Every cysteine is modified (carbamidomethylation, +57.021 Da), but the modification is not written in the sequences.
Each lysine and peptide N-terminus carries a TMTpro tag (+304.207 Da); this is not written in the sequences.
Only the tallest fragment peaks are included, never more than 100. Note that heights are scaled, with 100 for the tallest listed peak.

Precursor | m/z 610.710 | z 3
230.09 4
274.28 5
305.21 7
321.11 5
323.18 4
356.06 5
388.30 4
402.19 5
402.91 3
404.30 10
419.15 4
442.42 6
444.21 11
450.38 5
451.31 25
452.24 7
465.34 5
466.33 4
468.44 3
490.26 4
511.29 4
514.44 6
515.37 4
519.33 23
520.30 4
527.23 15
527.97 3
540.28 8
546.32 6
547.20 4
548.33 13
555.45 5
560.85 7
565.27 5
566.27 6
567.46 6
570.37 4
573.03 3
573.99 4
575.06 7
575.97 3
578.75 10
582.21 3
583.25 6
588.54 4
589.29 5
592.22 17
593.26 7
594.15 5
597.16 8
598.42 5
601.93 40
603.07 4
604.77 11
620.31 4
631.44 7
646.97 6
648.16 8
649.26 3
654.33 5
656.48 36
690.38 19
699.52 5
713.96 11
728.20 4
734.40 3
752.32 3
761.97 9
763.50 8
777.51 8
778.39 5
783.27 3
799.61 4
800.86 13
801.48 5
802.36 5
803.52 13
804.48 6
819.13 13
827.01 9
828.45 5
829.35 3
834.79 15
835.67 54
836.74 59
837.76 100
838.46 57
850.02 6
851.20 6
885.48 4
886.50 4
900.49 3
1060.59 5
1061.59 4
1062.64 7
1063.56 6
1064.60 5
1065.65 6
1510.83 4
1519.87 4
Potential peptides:
1. VDEEGLKK (99%)
Mods: only the fixed ones
Chemical formula: C63[13C]21H143N13[15N]6O24
Bonds covered: 5 of 7
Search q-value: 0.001
Protein: Protein S100-A2 (S100A2, P29034)
Species: Homo sapiens
Measured neutral mass: 1829.108 Da
Peak annotations: 656.48 [y6 2+], 451.31 [y1], 519.33 [b2], 690.38 [b7 2+], 592.22 [y5 2+], 527.23 [y4 2+], 604.77 [precursor-H2O 3+], 713.96 [y7 2+], 404.30 [b1], 777.51 [b4], 452.24 [y1 13C], 778.39 [b4 13C], 520.30 [b2 13C], 620.31 [a3]

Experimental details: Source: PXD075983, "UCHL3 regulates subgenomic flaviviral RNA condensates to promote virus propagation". Biological source: Homo sapiens. Experimental condition: strain: HEK293; material: streptavidin pulldown of cell lysate; extract: biotinylated proteins (BASU proximity labelling, streptavidin enrichment); mixed conditions: ZIKV sfRNA-BoxB or control RNA motif, Zika virus or mock infection. The digesting enzyme was trypsin. Mass spectrometer: Q Exactive HF. Fragmentation method: CID. Fragment tolerance: 0.5 m/z.